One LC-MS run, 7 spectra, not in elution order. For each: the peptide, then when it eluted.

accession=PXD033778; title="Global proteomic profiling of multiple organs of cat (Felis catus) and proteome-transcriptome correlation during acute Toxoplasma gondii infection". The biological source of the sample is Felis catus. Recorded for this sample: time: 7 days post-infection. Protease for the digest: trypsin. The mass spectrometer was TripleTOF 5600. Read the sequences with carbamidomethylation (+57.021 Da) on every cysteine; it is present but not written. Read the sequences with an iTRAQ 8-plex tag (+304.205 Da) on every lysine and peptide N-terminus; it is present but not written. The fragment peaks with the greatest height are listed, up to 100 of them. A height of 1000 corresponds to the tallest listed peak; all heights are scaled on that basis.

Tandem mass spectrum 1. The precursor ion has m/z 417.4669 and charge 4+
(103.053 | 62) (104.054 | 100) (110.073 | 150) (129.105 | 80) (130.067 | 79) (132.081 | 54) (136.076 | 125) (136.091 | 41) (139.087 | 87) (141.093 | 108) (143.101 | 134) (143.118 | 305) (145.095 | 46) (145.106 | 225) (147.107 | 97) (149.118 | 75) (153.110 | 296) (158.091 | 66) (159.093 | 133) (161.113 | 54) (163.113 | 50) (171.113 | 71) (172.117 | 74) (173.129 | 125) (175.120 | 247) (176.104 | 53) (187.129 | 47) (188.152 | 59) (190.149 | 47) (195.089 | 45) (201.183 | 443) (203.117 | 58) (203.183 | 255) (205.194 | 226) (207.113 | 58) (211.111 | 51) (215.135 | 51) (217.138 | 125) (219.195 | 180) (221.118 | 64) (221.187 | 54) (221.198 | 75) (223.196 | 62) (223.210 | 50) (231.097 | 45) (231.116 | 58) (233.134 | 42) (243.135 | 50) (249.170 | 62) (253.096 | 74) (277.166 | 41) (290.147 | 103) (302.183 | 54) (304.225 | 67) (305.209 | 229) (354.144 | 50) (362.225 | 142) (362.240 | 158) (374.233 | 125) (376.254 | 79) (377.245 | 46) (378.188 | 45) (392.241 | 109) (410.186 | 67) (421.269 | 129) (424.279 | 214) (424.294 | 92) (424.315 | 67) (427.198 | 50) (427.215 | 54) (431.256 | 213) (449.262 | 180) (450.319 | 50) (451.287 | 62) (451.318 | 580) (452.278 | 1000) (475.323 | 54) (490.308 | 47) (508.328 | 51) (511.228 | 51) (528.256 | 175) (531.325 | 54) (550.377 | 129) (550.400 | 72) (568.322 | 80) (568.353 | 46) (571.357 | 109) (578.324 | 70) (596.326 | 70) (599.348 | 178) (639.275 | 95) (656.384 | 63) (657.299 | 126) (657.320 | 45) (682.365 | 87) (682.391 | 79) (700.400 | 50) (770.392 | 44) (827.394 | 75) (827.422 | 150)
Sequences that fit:
- GSFMLGLETHDR (prob. 99%)
Annotation:
  175.120 y1
  431.256 b2-H2O
  449.262 b2
  528.256 y4
  362.240 b1
  110.073 imm(H)
  421.269 a2
  657.299 y5
  290.147 y2
  104.054 imm(M)
  639.275 y5-H2O
  827.394 y7
  578.324 b3-H2O
  596.326 b3
  410.186 y3-NH3
  158.091 y1-NH3
  511.228 y4-NH3
  427.198 y3
  770.392 y6
RT: 34.4 min

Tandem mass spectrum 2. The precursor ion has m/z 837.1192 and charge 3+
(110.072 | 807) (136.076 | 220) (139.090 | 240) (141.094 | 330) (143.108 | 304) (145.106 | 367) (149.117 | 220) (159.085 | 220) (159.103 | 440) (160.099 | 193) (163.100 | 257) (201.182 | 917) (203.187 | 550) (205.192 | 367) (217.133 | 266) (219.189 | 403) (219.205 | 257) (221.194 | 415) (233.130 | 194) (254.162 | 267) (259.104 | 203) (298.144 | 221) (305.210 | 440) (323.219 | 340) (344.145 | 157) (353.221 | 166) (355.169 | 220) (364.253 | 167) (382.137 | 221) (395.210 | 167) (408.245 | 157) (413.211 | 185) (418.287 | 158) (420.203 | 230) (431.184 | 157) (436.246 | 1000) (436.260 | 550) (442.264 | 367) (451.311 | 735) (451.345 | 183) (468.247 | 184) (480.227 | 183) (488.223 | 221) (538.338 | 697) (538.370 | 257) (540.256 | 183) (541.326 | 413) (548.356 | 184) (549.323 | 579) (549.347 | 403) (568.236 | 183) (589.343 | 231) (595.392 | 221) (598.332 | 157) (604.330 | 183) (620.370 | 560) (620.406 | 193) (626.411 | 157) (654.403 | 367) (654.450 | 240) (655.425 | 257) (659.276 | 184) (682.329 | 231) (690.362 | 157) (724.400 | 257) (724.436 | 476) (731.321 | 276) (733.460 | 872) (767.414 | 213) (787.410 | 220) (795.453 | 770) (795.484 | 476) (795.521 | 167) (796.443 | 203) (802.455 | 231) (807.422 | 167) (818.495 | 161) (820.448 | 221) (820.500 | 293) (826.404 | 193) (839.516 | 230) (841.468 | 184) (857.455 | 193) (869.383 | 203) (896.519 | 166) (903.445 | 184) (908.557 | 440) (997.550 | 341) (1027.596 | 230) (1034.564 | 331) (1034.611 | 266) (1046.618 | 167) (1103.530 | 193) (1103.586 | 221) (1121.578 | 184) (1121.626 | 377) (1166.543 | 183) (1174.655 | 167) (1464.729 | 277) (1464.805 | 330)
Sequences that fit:
- MIALSVDSVEDHLAWSK (prob. 99%)
Annotation:
  733.460 b4
  110.072 imm(H)
  795.453 y4
  451.311 y1
  620.370 b3
  436.260 b1
  724.436 y3
  908.557 y5
  549.347 b2
  1121.626 b8
  820.500 b5
  1464.729 b11
  1034.611 b7
  1027.596 y6-H2O
  382.137 int EDH
  1103.586 b8-H2O
  787.410 y11-NH3^2
  344.145 int VED
  431.184 int DSVE
RT: 50.4 min

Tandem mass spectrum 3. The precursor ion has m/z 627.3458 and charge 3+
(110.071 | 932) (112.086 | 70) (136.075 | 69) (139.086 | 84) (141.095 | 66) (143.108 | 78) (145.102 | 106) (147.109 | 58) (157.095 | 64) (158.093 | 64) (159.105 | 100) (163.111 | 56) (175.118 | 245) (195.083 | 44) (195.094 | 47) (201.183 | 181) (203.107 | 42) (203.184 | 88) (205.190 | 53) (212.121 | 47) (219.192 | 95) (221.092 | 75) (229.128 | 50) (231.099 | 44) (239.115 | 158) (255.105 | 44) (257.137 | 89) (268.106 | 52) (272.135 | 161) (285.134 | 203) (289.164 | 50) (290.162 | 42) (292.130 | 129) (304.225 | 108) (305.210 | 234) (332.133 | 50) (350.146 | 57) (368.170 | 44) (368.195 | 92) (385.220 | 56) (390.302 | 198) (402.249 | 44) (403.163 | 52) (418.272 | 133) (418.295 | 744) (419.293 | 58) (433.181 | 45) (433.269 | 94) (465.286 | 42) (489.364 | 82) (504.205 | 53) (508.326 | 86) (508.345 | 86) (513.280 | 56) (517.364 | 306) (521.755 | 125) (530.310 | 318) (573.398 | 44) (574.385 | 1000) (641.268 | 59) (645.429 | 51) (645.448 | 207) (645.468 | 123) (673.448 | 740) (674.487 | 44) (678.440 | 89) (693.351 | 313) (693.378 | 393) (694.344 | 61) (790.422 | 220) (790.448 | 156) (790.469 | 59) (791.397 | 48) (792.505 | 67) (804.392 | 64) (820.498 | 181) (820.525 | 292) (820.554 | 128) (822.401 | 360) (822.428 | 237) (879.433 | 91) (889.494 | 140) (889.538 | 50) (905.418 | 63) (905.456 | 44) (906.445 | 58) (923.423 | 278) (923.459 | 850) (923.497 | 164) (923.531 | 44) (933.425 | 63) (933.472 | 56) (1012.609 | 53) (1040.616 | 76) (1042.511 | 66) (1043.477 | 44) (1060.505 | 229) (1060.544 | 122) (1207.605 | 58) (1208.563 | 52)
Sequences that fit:
- LVGVFHTEYGALNR (prob. 99%)
Annotation:
  574.385 b3
  110.071 imm(H)
  923.459 y8
  418.295 b1
  673.448 b4
  693.378 y6
  822.401 y7
  530.310 y5
  517.364 b2
  820.525 b5
  175.118 y1
  305.210 intact tag
  1060.505 y9
  285.134 int FH
  390.302 a1
  272.135 y2-NH3
  239.115 int HT
  292.130 int YGA
  521.755 y9-H2O^2
  257.137 int FH-CO
  489.364 a2
  1040.616 b7-H2O
  221.092 int YG
  112.086 imm(R-NH3)
  136.075 imm(Y)
  1042.511 y9-H2O
  158.093 y1-NH3
  804.392 y7-H2O
  1207.605 y10
  906.445 y8-NH3
  513.280 y5-NH3
  385.220 y3-NH3
  289.164 y2
  231.099 int TE
  402.249 y3
  905.456 y8-H2O
  1043.477 y9-NH3
RT: 41.7 min

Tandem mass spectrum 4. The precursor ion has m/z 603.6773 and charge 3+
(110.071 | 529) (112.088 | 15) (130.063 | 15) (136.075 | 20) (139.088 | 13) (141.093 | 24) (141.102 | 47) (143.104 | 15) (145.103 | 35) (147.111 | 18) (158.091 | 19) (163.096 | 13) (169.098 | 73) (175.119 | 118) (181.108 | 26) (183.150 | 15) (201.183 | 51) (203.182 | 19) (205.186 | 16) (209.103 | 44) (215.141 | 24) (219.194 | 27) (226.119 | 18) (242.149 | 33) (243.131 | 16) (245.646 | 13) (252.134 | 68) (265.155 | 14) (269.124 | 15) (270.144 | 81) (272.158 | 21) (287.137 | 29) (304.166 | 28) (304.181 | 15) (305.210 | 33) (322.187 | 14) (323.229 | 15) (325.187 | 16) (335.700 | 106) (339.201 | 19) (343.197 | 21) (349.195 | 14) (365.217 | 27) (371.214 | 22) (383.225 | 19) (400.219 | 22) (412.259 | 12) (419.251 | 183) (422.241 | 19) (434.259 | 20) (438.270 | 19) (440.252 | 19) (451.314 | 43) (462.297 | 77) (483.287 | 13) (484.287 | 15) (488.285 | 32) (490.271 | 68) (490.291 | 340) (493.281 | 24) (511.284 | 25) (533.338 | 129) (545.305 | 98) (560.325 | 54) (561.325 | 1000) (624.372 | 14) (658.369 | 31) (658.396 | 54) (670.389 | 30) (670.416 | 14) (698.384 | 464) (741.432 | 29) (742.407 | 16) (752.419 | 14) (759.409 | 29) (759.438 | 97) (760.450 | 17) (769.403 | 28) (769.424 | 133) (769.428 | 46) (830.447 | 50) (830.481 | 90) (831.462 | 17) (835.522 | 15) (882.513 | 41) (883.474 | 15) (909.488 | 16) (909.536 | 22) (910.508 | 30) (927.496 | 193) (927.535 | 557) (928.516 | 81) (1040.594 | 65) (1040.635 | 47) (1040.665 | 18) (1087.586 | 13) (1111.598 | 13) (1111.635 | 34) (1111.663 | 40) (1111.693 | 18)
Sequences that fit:
- NAAHALPATLGALER (prob. 99%)
Annotation:
  561.325 b3
  927.535 y9
  110.071 imm(H)
  698.384 b4
  490.291 b2
  419.251 b1
  769.424 b5
  533.338 a3
  175.119 y1
  545.305 y5
  759.438 y7
  830.481 y8
  270.144 int PAT
  462.297 a2
  169.098 int PA
  252.134 int PAT-H2O
  1040.594 y10
  658.396 y6
  141.102 int PA-CO
  209.103 int AH
  882.513 b6
  1111.635 y11
  242.149 int LGA
  488.285 y4
  910.508 y9-NH3
  741.432 y7-H2O
  287.137 y2-NH3
  304.166 y2
  181.108 int AH-CO
  215.141 int TL
  371.214 y7-H2O^2
  400.219 y3-NH3
  343.197 int ATLG
  440.252 int PATLG
  158.091 y1-NH3
  742.407 y7-NH3
  112.088 imm(R-NH3)
  322.187 int HAL
RT: 33.1 min

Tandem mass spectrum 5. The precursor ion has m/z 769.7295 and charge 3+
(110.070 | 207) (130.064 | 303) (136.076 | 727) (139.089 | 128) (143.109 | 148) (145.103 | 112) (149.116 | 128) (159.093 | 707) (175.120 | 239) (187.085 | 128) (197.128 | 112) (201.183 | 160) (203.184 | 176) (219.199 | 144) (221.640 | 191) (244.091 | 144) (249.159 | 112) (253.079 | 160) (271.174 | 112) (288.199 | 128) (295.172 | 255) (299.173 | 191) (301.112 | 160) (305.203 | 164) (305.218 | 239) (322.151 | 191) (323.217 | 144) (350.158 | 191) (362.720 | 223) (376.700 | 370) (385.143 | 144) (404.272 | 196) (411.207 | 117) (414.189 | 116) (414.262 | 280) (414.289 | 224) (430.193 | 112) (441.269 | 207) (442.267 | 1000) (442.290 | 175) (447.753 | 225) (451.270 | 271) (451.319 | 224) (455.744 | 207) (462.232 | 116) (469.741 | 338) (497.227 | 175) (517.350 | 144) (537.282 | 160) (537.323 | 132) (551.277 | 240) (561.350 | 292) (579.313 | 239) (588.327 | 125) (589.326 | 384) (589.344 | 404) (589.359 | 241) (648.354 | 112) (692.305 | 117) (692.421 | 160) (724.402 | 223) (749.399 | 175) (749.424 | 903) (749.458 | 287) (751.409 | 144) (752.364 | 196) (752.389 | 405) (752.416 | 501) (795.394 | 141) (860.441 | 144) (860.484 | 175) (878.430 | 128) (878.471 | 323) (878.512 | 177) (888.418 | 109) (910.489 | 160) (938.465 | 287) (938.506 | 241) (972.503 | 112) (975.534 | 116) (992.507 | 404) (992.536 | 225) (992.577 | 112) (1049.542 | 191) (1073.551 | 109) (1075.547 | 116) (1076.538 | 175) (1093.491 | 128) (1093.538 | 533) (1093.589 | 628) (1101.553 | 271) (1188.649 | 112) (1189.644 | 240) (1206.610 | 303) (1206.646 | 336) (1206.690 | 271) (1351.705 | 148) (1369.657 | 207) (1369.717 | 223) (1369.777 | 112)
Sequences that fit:
- HFYWYLTNEGIQYLR (prob. 99%)
Annotation:
  442.267 b1
  749.424 y6
  136.076 imm(Y)
  159.093 imm(W)
  752.416 b3
  589.344 b2
  992.507 y8
  376.700 b3^2
  469.741 b4^2
  1206.646 y10
  878.471 y7
  561.350 a2
  938.465 b4
  451.270 y3
  1101.553 b5
  295.172 b2^2
  551.277 b5^2
  1189.644 y10-NH3
  175.120 y1
  724.402 a3
  1369.717 y11
  110.070 imm(H)
  221.640 b1^2
  299.173 int GIQ
  1076.538 y9-NH3
  692.421 y5
  301.112 int NEG
  910.489 a4
  1351.705 y11-H2O
  244.091 int NE
  288.199 y2
  1075.547 y9-H2O
  462.232 int GIQY
  271.174 y2-NH3
  1188.649 y10-H2O
  1073.551 a5
RT: 47.0 min

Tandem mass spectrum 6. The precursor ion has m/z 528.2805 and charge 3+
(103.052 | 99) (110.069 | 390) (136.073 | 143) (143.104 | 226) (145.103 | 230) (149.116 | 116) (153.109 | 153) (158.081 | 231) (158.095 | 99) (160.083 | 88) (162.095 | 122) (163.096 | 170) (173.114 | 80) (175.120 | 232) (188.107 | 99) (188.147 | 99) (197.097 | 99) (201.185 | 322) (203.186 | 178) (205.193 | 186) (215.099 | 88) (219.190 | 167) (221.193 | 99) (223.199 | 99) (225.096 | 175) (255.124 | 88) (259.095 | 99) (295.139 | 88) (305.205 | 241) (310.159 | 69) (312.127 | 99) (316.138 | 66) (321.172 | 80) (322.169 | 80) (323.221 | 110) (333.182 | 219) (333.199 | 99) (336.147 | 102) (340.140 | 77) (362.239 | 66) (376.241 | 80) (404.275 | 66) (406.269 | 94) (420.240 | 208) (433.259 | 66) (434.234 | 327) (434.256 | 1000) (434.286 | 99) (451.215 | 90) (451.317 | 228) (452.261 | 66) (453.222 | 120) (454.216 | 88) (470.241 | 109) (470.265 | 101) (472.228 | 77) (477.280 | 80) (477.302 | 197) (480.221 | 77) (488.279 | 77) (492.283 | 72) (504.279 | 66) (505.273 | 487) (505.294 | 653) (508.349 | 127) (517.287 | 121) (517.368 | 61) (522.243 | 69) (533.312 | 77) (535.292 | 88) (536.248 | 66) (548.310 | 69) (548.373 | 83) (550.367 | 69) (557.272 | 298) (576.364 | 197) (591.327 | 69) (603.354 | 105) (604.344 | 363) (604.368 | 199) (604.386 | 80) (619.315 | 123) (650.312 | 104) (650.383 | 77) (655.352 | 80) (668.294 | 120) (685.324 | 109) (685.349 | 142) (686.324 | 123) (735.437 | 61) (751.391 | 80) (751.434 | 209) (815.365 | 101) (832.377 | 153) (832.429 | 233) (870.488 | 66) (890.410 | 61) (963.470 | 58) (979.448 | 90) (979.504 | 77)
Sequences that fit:
- EAVFFQSHSAR (prob. 99%)
Annotation:
  434.256 b1
  505.294 b2
  110.069 imm(H)
  557.272 y5
  175.120 y1
  333.182 y3
  751.434 b4
  604.368 b3
  477.302 a2
  576.364 a3
  685.349 y6
  453.222 y4-NH3
  470.241 y4
  815.365 y7-NH3
  158.095 y1-NH3
RT: 28.2 min

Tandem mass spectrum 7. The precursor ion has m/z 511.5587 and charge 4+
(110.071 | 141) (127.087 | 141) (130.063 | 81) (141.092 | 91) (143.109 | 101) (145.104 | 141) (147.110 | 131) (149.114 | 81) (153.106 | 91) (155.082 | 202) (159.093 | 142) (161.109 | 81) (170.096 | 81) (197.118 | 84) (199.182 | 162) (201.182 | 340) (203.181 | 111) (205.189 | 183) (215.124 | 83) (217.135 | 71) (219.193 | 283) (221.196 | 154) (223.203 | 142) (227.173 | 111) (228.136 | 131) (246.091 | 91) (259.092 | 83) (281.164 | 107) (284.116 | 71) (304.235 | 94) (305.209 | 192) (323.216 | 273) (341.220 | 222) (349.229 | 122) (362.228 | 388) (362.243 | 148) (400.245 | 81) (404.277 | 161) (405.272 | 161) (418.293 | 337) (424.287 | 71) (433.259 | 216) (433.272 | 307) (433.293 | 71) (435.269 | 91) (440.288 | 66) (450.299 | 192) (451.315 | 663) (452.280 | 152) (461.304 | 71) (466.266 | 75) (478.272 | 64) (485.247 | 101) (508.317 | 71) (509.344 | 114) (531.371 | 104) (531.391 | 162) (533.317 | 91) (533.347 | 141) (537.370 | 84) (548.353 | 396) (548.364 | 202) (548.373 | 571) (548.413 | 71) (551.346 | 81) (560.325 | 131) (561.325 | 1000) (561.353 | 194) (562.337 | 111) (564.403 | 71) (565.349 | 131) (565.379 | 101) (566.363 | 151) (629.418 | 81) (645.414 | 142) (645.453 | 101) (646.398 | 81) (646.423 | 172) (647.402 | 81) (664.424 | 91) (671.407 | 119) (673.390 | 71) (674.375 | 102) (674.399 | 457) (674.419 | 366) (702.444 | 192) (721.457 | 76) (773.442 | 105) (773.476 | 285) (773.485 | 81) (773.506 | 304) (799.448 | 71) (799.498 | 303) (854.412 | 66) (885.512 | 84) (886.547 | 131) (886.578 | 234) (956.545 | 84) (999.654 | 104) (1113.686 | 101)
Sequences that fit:
- GAQLVLLNMPGPPK (prob. 99%)
Annotation:
  561.325 b3
  451.315 y1
  548.373 y2
  362.228 b1
  674.419 b4
  433.272 b2
  799.498 y5
  323.216 y3^2
  886.578 b6
  341.220 int QLV
  702.444 y4
  646.423 a4
  405.272 a2
  645.414 y3
  999.654 b7
  1113.686 b8
  400.245 y5^2
  773.485 b5
  440.288 int VLLN
RT: 41.4 min